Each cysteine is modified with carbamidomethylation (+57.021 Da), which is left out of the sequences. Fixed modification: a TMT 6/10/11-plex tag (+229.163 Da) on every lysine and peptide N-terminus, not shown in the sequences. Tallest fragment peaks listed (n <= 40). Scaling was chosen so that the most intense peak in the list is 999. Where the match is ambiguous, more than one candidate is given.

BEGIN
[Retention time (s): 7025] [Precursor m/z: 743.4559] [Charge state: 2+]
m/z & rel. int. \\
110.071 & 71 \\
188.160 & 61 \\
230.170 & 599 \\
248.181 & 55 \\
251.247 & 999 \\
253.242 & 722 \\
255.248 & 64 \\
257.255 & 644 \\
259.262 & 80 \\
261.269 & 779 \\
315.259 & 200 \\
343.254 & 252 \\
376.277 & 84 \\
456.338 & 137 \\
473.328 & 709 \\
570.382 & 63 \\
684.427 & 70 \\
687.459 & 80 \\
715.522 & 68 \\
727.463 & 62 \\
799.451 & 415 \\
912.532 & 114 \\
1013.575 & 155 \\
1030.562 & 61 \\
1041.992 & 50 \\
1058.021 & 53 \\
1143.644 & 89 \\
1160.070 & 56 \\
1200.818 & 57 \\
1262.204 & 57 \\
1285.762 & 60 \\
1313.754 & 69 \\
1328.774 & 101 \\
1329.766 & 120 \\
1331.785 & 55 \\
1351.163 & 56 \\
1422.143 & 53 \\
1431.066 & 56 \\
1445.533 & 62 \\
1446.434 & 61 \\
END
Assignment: LINNDLTPK (prob. 99%)
Modified residues: only the fixed ones
Chemical formula: C61[13C]8H118N14[15N]2O19
Calculated mass: 1484.8968 Da
Precursor mass error: +0.3 ppm
Share of listed intensity explained: 40%
Bond coverage: 8 of 8
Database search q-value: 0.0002
Organism: Mytilus galloprovincialis
Observed mass: 1484.897 Da
Peak annotations: y1 376.277 | y2 473.328 | y4 687.459 | y7 1030.562 | y8 1143.644 | b1 343.254 | b2 456.338 | b3 570.382 | b4 684.427 | b5 799.451 | b6 912.532 | b7 1013.575 | a1 315.259 | whole tag 230.170

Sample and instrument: The sample was prepared from Mytilus galloprovincialis. Experimental condition: run type: fraction series; material: gills; mixed conditions: control, solvent control (acetone) and TDCPP 10 µg/L at 7 and 28 days; extract: high pH reversed-phase peptide fraction; fraction: fraction 6. Proteolysis was carried out with trypsin. Measurements were performed with LTQ Orbitrap Elite as the instrument.